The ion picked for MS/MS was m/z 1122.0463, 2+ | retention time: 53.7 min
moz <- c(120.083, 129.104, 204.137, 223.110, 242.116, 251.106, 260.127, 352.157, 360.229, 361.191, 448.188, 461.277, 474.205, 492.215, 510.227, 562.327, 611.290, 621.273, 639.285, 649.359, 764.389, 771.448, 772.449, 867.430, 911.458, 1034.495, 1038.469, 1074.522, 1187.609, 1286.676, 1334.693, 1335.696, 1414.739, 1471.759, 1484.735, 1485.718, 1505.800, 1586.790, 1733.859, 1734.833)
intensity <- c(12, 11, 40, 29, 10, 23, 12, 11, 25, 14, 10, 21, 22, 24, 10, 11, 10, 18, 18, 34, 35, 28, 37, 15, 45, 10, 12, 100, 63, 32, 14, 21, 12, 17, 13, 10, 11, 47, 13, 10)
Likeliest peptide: SYTGTFN[Deamidated]GQVIYFDSTTGVGK
Confidence: firm
Calculated mass: 2242.0430 Da
Cleavages seen: 16 of 20
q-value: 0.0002
Protein's organism: Leuconostoc gelidum
Measured neutral mass: 2242.078 Da
Order not shown by the fragments: S1-Y2, G4-T5, G18-V19, G20-K21
Marked peaks: 1074.52 y(10), 1187.61 y(11), 1586.79 y(15), 911.46 y(9), 204.14 y(2), 764.39 y(8), 649.36 y(7), 1286.68 y(12), 223.11 a(2), 360.23 y(4), 492.22 b(5)-H2O, 251.11 b(2), 461.28 y(5), 639.29 b(6)-H2O, 1471.76 y(14), 867.43 y(16)^2, 1733.86 y(16), 1038.47 b(10)-H2O, 120.08 immonium F, 1414.74 y(13), 260.13 int(TGT), 352.16 b(3), 562.33 y(6), 129.10 y(1)-H2O, 242.12 int(TGT-H2O), 510.23 b(5), 448.19 int(FN[Deamidated]GQ)

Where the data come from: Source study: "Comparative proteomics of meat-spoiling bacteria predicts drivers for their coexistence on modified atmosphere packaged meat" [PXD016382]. Conditions of this sample: material: bacterial cells; medium: meat simulation medium; time: exponential growth phase. Peptides were generated by digestion with trypsin. Mass spectrometer Q Exactive HF-X, fragmentation HCD.